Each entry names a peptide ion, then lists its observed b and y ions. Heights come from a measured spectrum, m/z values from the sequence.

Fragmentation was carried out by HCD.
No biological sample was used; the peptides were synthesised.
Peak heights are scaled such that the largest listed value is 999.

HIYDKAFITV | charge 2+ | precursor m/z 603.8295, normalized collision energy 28
#1 m=110.071 i=460 imm H
#2 m=118.086 i=32 y1
#3 m=219.134 i=584 y2
#4 m=251.150 i=999 b2
#5 m=332.218 i=17 y3
#6 m=364.690 i=19 b6++
#7 m=414.214 i=79 b3
#8 m=438.224 i=357 b7++
#9 m=494.766 i=489 b8++
#10 m=529.241 i=99 b4
#11 m=545.290 i=224 b9++
#12 m=657.336 i=135 b5
#13 m=678.419 i=34 y6
#14 m=728.373 i=186 b6
#15 m=793.445 i=74 y7
#16 m=875.441 i=322 b7
#17 m=956.509 i=803 y8
#18 m=988.525 i=400 b8
#19 m=1069.593 i=176 y9

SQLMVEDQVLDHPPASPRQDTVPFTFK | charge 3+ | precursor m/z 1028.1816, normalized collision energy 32
#1 m=147.113 i=103 y1
#2 m=216.098 i=999 b2
#3 m=294.181 i=159 y2
#4 m=329.182 i=802 b3
#5 m=395.229 i=104 y3
#6 m=460.222 i=188 b4
#7 m=559.291 i=83 b5
#8 m=639.350 i=425 y5
#9 m=668.356 i=30 y11++
#10 m=688.333 i=36 b6
#11 m=711.872 i=31 y12++
#12 m=738.419 i=17 y6
#13 m=747.391 i=12 y13++
#14 m=795.917 i=87 y14++
#15 m=803.360 i=23 b7
#16 m=839.466 i=54 y7
#17 m=844.444 i=611 y15++
#18 m=912.973 i=308 y16++
#19 m=931.419 i=38 b8
#20 m=954.493 i=11 y8
#21 m=970.487 i=65 y17++
#22 m=1027.029 i=120 y18++
#23 m=1030.487 i=38 b9
#24 m=1076.563 i=67 y19++
#25 m=1082.552 i=12 y9
#26 m=1122.539 i=23 b20++
#27 m=1140.592 i=60 y20++
#28 m=1143.571 i=15 b10
#29 m=1173.063 i=17 b21++
#30 m=1198.106 i=91 y21++
#31 m=1222.597 i=47 b22++
#32 m=1258.598 i=17 b11
#33 m=1262.627 i=166 y22++
#34 m=1312.161 i=143 y23++
#35 m=1335.706 i=21 y11
#36 m=1344.658 i=12 b24++
#37 m=1377.681 i=123 y24++
#38 m=1395.657 i=105 b12
#39 m=1422.738 i=17 y12
#40 m=1434.224 i=60 y25++
#41 m=1590.828 i=43 y14
#42 m=1687.880 i=148 y15
#43 m=1824.939 i=23 y16

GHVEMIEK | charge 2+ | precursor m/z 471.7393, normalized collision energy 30
#1 m=147.113 i=263 y1
#2 m=195.088 i=999 b2
#3 m=276.155 i=219 y2
#4 m=294.156 i=229 b3
#5 m=389.239 i=96 y3
#6 m=423.199 i=186 b4
#7 m=443.229 i=226 y7++
#8 m=520.280 i=121 y4
#9 m=554.239 i=297 b5
#10 m=649.323 i=300 y5
#11 m=667.323 i=197 b6
#12 m=748.391 i=723 y6
#13 m=796.366 i=83 b7

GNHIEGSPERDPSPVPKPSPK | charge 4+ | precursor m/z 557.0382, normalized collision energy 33
#1 m=147.113 i=48 y1
#2 m=172.072 i=7 b2
#3 m=214.629 i=8 y4++
#4 m=244.166 i=130 y2
#5 m=309.131 i=200 b3
#6 m=327.203 i=238 y6++
#7 m=331.198 i=19 y3
#8 m=348.159 i=21 b7++
#9 m=376.737 i=9 y7++
#10 m=398.183 i=17 b11+++
#11 m=422.215 i=95 b4
#12 m=425.263 i=44 y8++
#13 m=428.250 i=395 y4
#14 m=430.534 i=9 b12+++
#15 m=459.544 i=17 b13+++
#16 m=517.306 i=30 y10++
#17 m=539.257 i=16 b10++
#18 m=551.257 i=60 b5
#19 m=556.345 i=63 y5
#20 m=558.965 i=16 y16+++
#21 m=596.771 i=169 b11++
#22 m=601.979 i=28 y17+++
#23 m=608.279 i=24 b6
#24 m=639.674 i=29 y18+++
#25 m=645.297 i=77 b12++
#26 m=653.398 i=999 y6
#27 m=661.329 i=26 b19+++
#28 m=685.360 i=38 y19+++
#29 m=688.813 i=987 b13++
#30 m=695.311 i=62 b7
#31 m=737.339 i=44 b14++
#32 m=752.466 i=29 y7
#33 m=765.917 i=64 y14++
#34 m=786.874 i=106 b15++
#35 m=837.944 i=39 y16++
#36 m=849.519 i=58 y8
#37 m=902.465 i=30 y17++

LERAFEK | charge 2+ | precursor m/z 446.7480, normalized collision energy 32
#1 m=147.113 i=999 y1
#2 m=243.134 i=88 b2
#3 m=325.685 i=58 y5++
#4 m=373.695 i=66 b6++
#5 m=399.235 i=120 b3
#6 m=470.272 i=108 b4
#7 m=617.341 i=410 b5
#8 m=650.362 i=79 y5
#9 m=746.383 i=803 b6
#10 m=779.405 i=149 y6

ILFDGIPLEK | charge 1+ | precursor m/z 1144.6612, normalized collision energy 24
#1 m=276.155 i=7 y2
#2 m=486.292 i=999 y4
#3 m=546.292 i=61 b5
#4 m=599.376 i=19 y5
#5 m=656.398 i=223 y6
#6 m=659.376 i=121 b6
#7 m=756.429 i=23 b7
#8 m=771.425 i=22 y7
#9 m=869.513 i=29 b8
#10 m=918.493 i=57 y8
#11 m=998.556 i=99 b9

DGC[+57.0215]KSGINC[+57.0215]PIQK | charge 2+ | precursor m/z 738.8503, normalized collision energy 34
#1 m=147.113 i=726 y1
#2 m=173.056 i=102 b2
#3 m=275.171 i=578 y2
#4 m=333.086 i=662 b3
#5 m=388.255 i=121 y3
#6 m=416.685 i=115 b8++
#7 m=461.181 i=121 b4
#8 m=485.308 i=999 y4
#9 m=496.700 i=208 b9++
#10 m=545.226 i=44 b10++
#11 m=548.213 i=252 b5
#12 m=572.811 i=261 y10++
#13 m=605.235 i=158 b6
#14 m=645.339 i=262 y5
#15 m=652.826 i=76 y11++
#16 m=681.337 i=356 y12++
#17 m=718.319 i=177 b7
#18 m=759.382 i=559 y6
#19 m=832.362 i=165 b8
#20 m=872.466 i=91 y7
#21 m=929.487 i=402 y8
#22 m=992.392 i=249 b9
#23 m=1016.519 i=764 y9
#24 m=1089.445 i=19 b10
#25 m=1144.614 i=133 y10
#26 m=1202.529 i=117 b11

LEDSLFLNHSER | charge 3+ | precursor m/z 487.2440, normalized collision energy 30
#1 m=175.119 i=222 y1
#2 m=243.134 i=307 b2
#3 m=378.193 i=48 y6++
#4 m=391.194 i=105 y3
#5 m=451.728 i=350 y7++
#6 m=508.270 i=224 y8++
#7 m=528.253 i=177 y4
#8 m=535.269 i=83 b9++
#9 m=551.786 i=240 y9++
#10 m=558.277 i=60 b5
#11 m=578.785 i=103 b10++
#12 m=609.299 i=999 y10++
#13 m=642.295 i=246 y5
#14 m=643.307 i=113 b11++
#15 m=673.820 i=451 y11++
#16 m=755.379 i=319 y6
#17 m=902.448 i=213 y7

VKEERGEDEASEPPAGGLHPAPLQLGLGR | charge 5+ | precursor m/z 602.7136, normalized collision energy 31
#1 m=175.119 i=103 y1
#2 m=228.171 i=90 b2
#3 m=232.140 i=136 y2
#4 m=258.169 i=25 y5++
#5 m=345.224 i=172 y3
#6 m=357.213 i=24 b3
#7 m=402.246 i=999 y4
#8 m=427.266 i=97 y8++
#9 m=472.228 i=78 b8++
#10 m=511.311 i=68 y10++
#11 m=515.330 i=898 y5
#12 m=518.635 i=24 y16+++
#13 m=536.749 i=112 b9++
#14 m=550.986 i=147 y17+++
#15 m=572.267 i=259 b10++
#16 m=615.784 i=336 b11++
#17 m=643.389 i=224 y6
#18 m=663.648 i=33 b19+++
#19 m=680.305 i=807 b12++
#20 m=693.404 i=104 y14++
#21 m=719.678 i=199 b21+++
#22 m=728.831 i=169 b13++
#23 m=777.449 i=457 y16++
#24 m=789.724 i=28 b23+++
#25 m=790.068 i=51 y24+++
#26 m=825.976 i=151 y17++
#27 m=853.525 i=252 y8
#28 m=943.448 i=64 b8
#29 m=1021.615 i=387 y10
#30 m=1072.491 i=75 b9
#31 m=1143.528 i=85 b10
#32 m=1230.560 i=30 b11
#33 m=1359.602 i=329 b12

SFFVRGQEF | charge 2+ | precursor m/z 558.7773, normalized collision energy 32
#1 m=166.086 i=240 y1
#2 m=235.108 i=326 b2
#3 m=295.129 i=17 y2
#4 m=368.193 i=2 y6++
#5 m=382.176 i=69 b3
#6 m=411.716 i=3 b7++
#7 m=423.187 i=2 y3
#8 m=441.727 i=11 y7++
#9 m=476.238 i=3 b8++
#10 m=480.209 i=2 y4
#11 m=481.245 i=5 b4
#12 m=515.261 i=3 y8++
#13 m=636.310 i=165 y5
#14 m=637.346 i=75 b5
#15 m=694.367 i=23 b6
#16 m=735.378 i=405 y6
#17 m=822.426 i=117 b7
#18 m=882.447 i=999 y7
#19 m=951.468 i=134 b8
#20 m=1029.515 i=14 y8

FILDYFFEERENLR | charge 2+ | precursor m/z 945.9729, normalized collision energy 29
#1 m=175.119 i=20 y1
#2 m=261.160 i=25 b2
#3 m=288.203 i=6 y2
#4 m=374.244 i=3 b3
#5 m=402.246 i=9 y3
#6 m=489.271 i=7 b4
#7 m=531.289 i=2 y4
#8 m=620.309 i=3 y9++
#9 m=652.334 i=2 b5
#10 m=687.390 i=10 y5
#11 m=701.841 i=119 y10++
#12 m=759.355 i=8 y11++
#13 m=799.403 i=8 b6
#14 m=815.897 i=4 y12++
#15 m=872.439 i=3 y13++
#16 m=946.471 i=999 b7
#17 m=1075.514 i=14 b8

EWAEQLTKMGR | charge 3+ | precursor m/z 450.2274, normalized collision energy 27
#1 m=175.119 i=77 y1
#2 m=232.140 i=58 y2
#3 m=296.665 i=20 y5++
#4 m=353.207 i=63 y6++
#5 m=363.181 i=90 y3
#6 m=417.237 i=158 y7++
#7 m=481.758 i=303 y8++
#8 m=491.276 i=88 y4
#9 m=517.277 i=999 y9++
#10 m=592.324 i=191 y5
#11 m=705.408 i=124 y6
#12 m=833.466 i=81 y7

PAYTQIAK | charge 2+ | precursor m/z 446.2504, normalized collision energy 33
#1 m=147.113 i=310 y1
#2 m=169.097 i=739 b2
#3 m=218.150 i=353 y2
#4 m=331.234 i=259 y3
#5 m=332.160 i=172 b3
#6 m=433.208 i=92 b4
#7 m=459.293 i=128 y4
#8 m=560.340 i=350 y5
#9 m=561.267 i=306 b5
#10 m=674.351 i=80 b6
#11 m=723.404 i=853 y6
#12 m=745.388 i=14 b7
#13 m=794.441 i=999 y7

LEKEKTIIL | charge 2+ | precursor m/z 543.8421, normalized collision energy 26
#1 m=132.102 i=161 y1
#2 m=243.134 i=394 b2
#3 m=245.186 i=360 y2
#4 m=365.211 i=15 b6++
#5 m=371.229 i=33 b3
#6 m=421.753 i=223 b7++
#7 m=422.779 i=421 y7++
#8 m=478.295 i=999 b8++
#9 m=487.300 i=212 y8++
#10 m=500.271 i=63 b4
#11 m=587.413 i=66 y5
#12 m=628.366 i=51 b5
#13 m=716.455 i=178 y6
#14 m=729.414 i=83 b6
#15 m=842.498 i=654 b7
#16 m=844.550 i=445 y7
#17 m=955.582 i=206 b8
#18 m=973.593 i=92 y8